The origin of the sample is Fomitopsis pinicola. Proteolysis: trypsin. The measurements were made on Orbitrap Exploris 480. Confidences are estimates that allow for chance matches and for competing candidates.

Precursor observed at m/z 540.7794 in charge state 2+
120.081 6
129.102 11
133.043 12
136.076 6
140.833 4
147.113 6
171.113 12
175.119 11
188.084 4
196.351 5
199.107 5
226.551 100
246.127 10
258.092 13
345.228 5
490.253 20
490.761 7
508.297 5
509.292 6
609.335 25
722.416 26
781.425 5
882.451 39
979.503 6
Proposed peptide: TPC(cam)LTYGLR (low, 50%) or TPC(cam)ITYGLR (low, 50%)
Mass alone cannot separate the I and L versions.
Neutral mass: 1079.544 Da
Labelled peaks for the first candidate:
m/z 882.451: y7
m/z 722.416: y6
m/z 609.335: y5
m/z 490.253: y8(2+)
m/z 258.092: int. PC(cam)
m/z 133.043: immonium C(cam)
m/z 171.113: a2
m/z 175.119: y1
m/z 136.076: immonium Y
m/z 979.503: y8
m/z 199.107: b2
m/z 345.228: y3